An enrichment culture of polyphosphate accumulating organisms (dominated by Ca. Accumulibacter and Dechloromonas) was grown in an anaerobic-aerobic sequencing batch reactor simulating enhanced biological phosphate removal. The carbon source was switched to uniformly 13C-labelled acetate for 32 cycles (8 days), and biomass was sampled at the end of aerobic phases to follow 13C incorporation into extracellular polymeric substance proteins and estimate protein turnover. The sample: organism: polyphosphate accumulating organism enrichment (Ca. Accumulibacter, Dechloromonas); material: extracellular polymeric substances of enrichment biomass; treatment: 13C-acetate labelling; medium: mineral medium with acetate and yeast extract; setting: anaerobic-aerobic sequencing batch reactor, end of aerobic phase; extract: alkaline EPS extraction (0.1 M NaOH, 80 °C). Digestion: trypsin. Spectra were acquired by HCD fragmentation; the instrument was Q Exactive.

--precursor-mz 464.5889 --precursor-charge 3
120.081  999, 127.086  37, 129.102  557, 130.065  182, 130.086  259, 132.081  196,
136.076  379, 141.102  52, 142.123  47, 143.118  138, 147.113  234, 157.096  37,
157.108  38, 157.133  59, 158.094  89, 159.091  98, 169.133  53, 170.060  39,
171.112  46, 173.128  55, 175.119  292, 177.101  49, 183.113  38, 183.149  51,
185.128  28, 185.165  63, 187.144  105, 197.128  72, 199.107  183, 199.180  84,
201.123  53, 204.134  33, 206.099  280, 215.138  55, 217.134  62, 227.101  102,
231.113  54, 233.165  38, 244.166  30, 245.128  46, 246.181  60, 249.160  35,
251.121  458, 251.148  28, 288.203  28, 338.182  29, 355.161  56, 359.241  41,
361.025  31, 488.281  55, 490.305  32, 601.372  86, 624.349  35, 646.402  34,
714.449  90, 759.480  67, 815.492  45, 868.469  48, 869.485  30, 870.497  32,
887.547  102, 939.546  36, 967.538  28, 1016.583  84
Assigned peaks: 120.081 -> Imm-F, 129.102 -> y1-H2O, 251.121 -> a2, 130.086 -> y1-NH3, 147.113 -> y1, 887.547 -> y7, 1016.583 -> y8, 197.128 -> y3^2, 759.480 -> y6, 246.181 -> y2, 355.161 -> internal-PEQ, 624.349 -> internal-PEQIR, 646.402 -> y5, 490.305 -> y4
First choice: MFPEQIRPFVK, high, 99%
Modified residues: none
Elemental formula: C66H102N16O15S
Calculated monoisotopic mass: 1390.7431 Da
Error: +1.3 ppm
Intensity explained: 44%
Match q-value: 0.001
Measured neutral mass: 1390.745 Da